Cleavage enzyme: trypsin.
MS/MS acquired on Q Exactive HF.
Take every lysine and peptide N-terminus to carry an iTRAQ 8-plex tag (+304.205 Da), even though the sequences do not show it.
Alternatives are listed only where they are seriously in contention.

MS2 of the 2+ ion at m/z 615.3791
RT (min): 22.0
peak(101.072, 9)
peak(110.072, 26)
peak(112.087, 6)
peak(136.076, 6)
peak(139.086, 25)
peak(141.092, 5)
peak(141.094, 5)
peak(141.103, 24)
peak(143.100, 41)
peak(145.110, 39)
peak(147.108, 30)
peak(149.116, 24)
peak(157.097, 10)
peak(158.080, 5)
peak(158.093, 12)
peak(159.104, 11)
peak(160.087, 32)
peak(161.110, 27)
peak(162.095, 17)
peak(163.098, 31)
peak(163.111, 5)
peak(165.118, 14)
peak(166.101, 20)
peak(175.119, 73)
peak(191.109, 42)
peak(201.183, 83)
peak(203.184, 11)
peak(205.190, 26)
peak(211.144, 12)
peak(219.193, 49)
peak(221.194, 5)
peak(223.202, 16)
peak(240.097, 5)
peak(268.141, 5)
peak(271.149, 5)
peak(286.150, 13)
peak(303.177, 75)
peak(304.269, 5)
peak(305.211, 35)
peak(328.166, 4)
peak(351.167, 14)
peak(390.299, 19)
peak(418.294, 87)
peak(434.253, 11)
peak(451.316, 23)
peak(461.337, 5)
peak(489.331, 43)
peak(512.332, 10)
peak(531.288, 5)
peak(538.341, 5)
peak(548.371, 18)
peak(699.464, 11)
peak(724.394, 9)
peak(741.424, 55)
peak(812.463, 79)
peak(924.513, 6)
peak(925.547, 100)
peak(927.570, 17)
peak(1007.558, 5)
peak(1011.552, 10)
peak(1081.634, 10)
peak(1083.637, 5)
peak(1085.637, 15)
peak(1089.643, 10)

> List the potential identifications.
IAPLVEQR (0.99)

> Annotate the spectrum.
175.119: y1; 303.177: y2; 531.288: y4; 741.424: y6; 812.463: y7; 418.294: b1; 489.331: b2; 699.464: b4; 927.570: b6; 158.093: y1-NH3; 286.150: y2-NH3; 724.394: y6-NH3; 390.299: a1; 461.337: a2; 101.072: imm. Q; 112.087: imm. R-NH3; 305.211: tag ion

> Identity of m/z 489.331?
m/z 489.331 = b2; the first 2 residues (IA), charge 1+.

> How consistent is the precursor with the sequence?
Calculated m/z 615.3796 implies an error of -0.8 ppm.

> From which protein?
Neural cell adhesion molecule 1b (A0A3Q1GY80), residues 902 to 909 (not unique: other genes encoding it, 4).

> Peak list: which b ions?
b1, b2, b4 and b6.